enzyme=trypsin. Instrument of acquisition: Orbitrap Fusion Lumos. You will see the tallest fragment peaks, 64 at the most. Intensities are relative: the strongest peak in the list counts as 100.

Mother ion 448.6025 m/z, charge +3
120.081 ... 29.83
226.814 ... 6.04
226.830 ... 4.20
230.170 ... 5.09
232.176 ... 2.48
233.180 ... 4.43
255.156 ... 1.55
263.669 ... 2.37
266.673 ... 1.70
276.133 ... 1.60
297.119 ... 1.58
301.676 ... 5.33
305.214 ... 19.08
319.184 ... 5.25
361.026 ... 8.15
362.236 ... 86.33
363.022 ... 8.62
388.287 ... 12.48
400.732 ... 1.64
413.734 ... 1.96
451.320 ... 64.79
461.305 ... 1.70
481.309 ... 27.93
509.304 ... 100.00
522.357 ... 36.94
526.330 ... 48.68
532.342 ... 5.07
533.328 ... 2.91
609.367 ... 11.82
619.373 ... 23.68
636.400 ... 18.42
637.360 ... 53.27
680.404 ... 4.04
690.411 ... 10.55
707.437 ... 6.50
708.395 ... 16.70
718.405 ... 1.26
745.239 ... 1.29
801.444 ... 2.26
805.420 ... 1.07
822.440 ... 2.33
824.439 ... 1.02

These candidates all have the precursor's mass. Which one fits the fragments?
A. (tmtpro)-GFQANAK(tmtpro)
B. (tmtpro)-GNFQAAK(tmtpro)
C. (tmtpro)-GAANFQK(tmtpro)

A
b and y ions matched in the spectrum: 9 for A, 4 for B and 2 for C.

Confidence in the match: firm, 99%
Fragment assignments:
| m/z | ion |
|---|---|
| 509.30 | b2 |
| 362.24 | b1 |
| 451.32 | y1 |
| 637.36 | b3 |
| 522.36 | y2 |
| 120.08 | immonium F |
| 481.31 | a2 |
| 619.37 | y3-NH3 |
| 305.21 | intact tag |
| 636.40 | y3 |
| 708.40 | b4 |
| 609.37 | a3 |
| 690.41 | y4-NH3 |
| 707.44 | y4 |
| 680.40 | a4 |
| 822.44 | b5 |
| 276.13 | int FQ |
| 805.42 | b5-NH3 |